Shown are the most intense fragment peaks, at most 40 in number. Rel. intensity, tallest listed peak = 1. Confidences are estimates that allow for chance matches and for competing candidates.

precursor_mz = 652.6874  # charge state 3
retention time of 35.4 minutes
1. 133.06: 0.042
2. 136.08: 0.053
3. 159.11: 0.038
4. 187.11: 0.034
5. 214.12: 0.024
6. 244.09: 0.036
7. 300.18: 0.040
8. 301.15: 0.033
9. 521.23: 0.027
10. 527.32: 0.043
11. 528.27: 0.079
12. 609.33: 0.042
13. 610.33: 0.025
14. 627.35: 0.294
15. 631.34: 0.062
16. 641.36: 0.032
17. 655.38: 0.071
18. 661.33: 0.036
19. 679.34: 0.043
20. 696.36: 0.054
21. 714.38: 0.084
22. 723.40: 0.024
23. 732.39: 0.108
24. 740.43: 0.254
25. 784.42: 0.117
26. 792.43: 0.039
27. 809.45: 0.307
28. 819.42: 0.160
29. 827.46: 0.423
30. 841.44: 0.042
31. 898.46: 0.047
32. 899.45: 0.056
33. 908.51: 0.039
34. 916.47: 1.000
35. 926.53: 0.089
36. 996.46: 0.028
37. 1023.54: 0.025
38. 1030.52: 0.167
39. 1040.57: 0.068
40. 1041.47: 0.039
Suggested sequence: SPKNTVISVNPSTKLQEGG
P(correct): 99%
Mods: none
Theoretical neutral mass: 1955.0324 Da
Precursor error: +4.1 ppm
Cleavages seen: 11 of 18
Source protein: Vascular cell adhesion protein 1 (VCAM1, P19320)
Protein's organism: Homo sapiens
Neutral mass: 1955.040 Da
Stretches of unproven order: S1-N4, K14-E17
Ion assignments: 133.06 is y2, 631.34 is y6, 732.39 is y7, 819.42 is y8, 916.47 is y9, 1030.52 is y10, 214.12 is b4^2, 528.27 is b5, 627.35 is b6, 740.43 is b7, 827.46 is b8, 926.53 is b9, 1040.57 is b10, 244.09 is y3-18, 714.38 is y7-18, 898.46 is y9-18, 899.45 is y9-17, 609.33 is b6-18, 723.40 is b7-17, 809.45 is b8-18, 908.51 is b9-18, 1023.54 is b10-17, 159.11 is internal SV-28, 187.11 is internal SV, 301.15 is internal SVN, 527.32 is internal PSTKL, 655.38 is internal PSTKLQ

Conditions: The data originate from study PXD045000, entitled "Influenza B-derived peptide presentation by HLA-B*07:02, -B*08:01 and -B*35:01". Sample species: Homo sapiens. Sample conditions: strain: C1R.B*35:01; material: B-lymphoblastoid cells; genotype: transfected with HLA-B*35:01; treatment: uninfected; extract: HLA class I peptides immunopurified with W6/32 antibody; fraction: pool 4. No protease was used to prepare these peptides. The measurements were made on Q Exactive.